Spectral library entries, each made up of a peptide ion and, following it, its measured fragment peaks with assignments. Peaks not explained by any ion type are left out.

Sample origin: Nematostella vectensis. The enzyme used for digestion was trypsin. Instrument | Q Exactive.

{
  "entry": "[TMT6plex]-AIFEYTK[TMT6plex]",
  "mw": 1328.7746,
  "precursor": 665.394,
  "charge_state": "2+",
  "productMz": [120.080, 136.075, 230.169, 273.211, 301.206, 376.274, 386.295, 414.290, 477.322, 533.362, 561.358, 640.384, 656.380, 662.406, 690.399, 751.413, 769.424, 825.466, 853.461, 916.494, 954.501, 1029.577],
  "relInt": [4, 3, 100, 19, 50, 35, 12, 32, 17, 3, 14, 21, 4, 6, 27, 2, 14, 3, 11, 27, 6, 14],
  "label": ["F immonium", "Y immonium", "intact tag", "a1", "b1", "y1", "a2", "b2", "y2", "a3", "b3", "y3", "precursor-18^2+", "a4", "b4", "y4-18", "y4", "a5", "b5", "y5", "b6", "y6"]
}
Match probability: 0.99

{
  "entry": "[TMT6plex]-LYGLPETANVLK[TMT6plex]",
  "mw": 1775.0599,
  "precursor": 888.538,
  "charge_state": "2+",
  "productMz": [102.055, 136.075, 227.102, 230.170, 287.134, 315.258, 343.253, 376.275, 478.322, 489.359, 506.317, 550.828, 563.338, 588.427, 612.297, 648.427, 676.421, 702.470, 773.507, 874.555, 902.517, 1003.572, 1074.602, 1100.649, 1188.647, 1213.722, 1270.750, 1287.717, 1400.809, 1433.819],
  "relInt": [6, 14, 4, 100, 3, 22, 44, 42, 4, 27, 20, 4, 55, 8, 8, 32, 57, 10, 8, 9, 10, 6, 4, 65, 11, 4, 10, 7, 4, 14],
  "label": ["E immonium", "Y immonium", "int(PE)", "intact tag", "int(TAN)", "a1", "b1", "y1", "a2", "y2", "b2", "y8^2+", "b3", "y3", "int(PETANV)", "a4", "b4", "y4", "y5", "y6", "b6", "b7", "b8", "y8", "b9", "y9", "y10", "b10", "b11", "y11"]
}
Match probability: 0.99

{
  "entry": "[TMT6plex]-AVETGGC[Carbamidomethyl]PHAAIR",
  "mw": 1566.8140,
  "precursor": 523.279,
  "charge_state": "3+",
  "productMz": [102.055, 110.071, 112.087, 115.051, 133.043, 158.093, 175.119, 207.123, 209.102, 230.169, 235.118, 271.175, 273.211, 288.201, 306.154, 372.278, 377.192, 400.274, 430.275, 490.275, 501.323, 529.316, 567.333, 602.369, 612.352, 630.363, 647.360, 664.385, 669.373, 687.384, 716.410, 744.405, 824.414, 876.439, 881.437, 904.434, 938.458, 1039.502, 1110.551, 1138.545, 1209.576],
  "relInt": [10, 23, 5, 4, 57, 6, 43, 20, 7, 28, 29, 6, 6, 5, 4, 6, 7, 27, 58, 5, 5, 35, 80, 4, 29, 16, 5, 100, 17, 23, 8, 42, 5, 23, 5, 19, 8, 5, 7, 8, 4],
  "label": ["E immonium", "H immonium", "R-17 immonium", "int(GG)", "C(cam) immonium", "y1-17", "y1", "int(PH-28)", "int(HA)", "intact tag", "int(PH)", "y2-17", "a1", "y2", "int(PHA)", "a2", "int(PHAA)", "b2", "y4", "int(PHAAI)", "a3", "b3", "y5", "a4", "b4-18", "b4", "y6-17", "y6", "b5-18", "b5", "a6", "b6", "y7", "a7", "y8", "b7", "y9", "y10", "a9", "b9", "b10"]
}
Match probability: 0.99

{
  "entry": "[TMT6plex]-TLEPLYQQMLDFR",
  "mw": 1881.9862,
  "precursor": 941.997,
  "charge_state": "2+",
  "productMz": [101.071, 104.053, 112.087, 120.081, 136.075, 158.092, 175.118, 183.149, 211.143, 230.169, 257.123, 292.128, 303.222, 305.160, 322.186, 331.217, 416.306, 420.186, 426.290, 437.213, 444.300, 545.348, 573.343, 630.323, 670.394, 755.483, 783.477, 946.540, 1074.597, 1082.508, 1100.517, 1202.655, 1310.651, 1439.699],
  "relInt": [5, 2, 3, 9, 13, 6, 22, 3, 4, 58, 3, 4, 10, 7, 100, 28, 6, 4, 3, 3, 19, 11, 37, 3, 5, 3, 12, 8, 4, 4, 3, 4, 15, 3],
  "label": ["Q immonium", "M immonium", "R-17 immonium", "F immonium", "Y immonium", "y1-17", "y1", "int(PL-28)", "int(PL)", "intact tag", "int(QQ)", "int(YQ)", "a1", "y2-17", "y2", "b1", "a2", "y3-17", "b2-18", "y3", "b2", "a3", "b3", "int(PLYQQ)", "b4", "a5", "b5", "b6", "b7", "y8-18", "y8", "b8", "y10", "y11"]
}
Match probability: 0.99